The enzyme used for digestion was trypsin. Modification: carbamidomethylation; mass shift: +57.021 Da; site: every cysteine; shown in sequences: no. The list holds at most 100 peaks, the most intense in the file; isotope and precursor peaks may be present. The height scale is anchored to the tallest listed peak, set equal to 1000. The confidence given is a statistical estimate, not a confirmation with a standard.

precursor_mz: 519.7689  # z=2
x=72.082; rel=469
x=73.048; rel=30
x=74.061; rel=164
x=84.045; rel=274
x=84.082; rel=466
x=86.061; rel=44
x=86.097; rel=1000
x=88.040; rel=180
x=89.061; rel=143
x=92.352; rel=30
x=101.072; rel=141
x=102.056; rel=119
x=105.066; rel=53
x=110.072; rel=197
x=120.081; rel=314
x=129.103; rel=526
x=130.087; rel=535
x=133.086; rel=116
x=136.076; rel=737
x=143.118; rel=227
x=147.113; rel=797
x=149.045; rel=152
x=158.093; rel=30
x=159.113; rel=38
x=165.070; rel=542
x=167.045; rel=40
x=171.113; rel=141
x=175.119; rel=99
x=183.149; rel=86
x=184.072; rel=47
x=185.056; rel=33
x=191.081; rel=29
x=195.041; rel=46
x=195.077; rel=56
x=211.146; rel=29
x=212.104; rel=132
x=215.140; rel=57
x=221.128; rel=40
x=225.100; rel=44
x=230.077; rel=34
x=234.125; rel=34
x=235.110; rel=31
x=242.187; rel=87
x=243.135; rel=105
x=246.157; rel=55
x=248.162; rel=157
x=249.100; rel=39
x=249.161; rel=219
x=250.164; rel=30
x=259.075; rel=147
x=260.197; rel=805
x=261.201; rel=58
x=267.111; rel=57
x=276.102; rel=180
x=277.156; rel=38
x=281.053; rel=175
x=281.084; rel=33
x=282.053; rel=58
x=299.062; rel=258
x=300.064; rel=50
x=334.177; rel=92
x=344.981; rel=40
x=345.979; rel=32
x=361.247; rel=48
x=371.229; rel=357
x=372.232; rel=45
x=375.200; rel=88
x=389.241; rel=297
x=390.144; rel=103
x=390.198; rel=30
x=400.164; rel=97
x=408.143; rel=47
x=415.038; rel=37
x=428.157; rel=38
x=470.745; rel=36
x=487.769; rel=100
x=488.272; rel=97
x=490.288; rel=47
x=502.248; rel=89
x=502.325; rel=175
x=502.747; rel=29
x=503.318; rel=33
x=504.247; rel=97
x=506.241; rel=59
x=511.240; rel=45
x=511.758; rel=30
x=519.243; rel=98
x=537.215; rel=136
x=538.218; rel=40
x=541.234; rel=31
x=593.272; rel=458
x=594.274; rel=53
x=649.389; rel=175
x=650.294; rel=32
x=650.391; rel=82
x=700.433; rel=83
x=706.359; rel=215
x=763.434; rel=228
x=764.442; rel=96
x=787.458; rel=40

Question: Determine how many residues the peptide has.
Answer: 8 amino acid residues.

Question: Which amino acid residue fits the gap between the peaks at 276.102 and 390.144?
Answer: Difference 114.042, in line with asparagine (N) (residue mass 114.043).

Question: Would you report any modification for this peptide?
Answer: Yes, the following: oxidation on M1.

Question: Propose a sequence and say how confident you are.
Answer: M[Oxidation]QNFIEIK 99%

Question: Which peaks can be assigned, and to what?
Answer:
86.097 immonium L/I
260.197 y2
147.113 y1
130.087 y1-NH3
129.103 y1-H2O
84.082 immonium K-NH3
371.229 y3-H2O
120.081 immonium F
389.241 y3
84.045 immonium E-H2O
763.434 y6
276.102 b2
649.389 y5
502.325 y4
259.075 b2-NH3
101.072 immonium Q
537.215 b4
212.104 b2-CH4SO
102.056 immonium E
390.144 b3
487.769 precursor-CH4SO(2+)
504.247 internal NFIE
488.272 precursor-CH4SO(2+)+i
764.442 y6+i
242.187 y2-H2O
650.391 y5+i
261.201 y2+i
372.232 y3-H2O+i
538.218 b4+i
650.294 b5

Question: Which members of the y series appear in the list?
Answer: y1, y2, y3, y4, y5 and y6.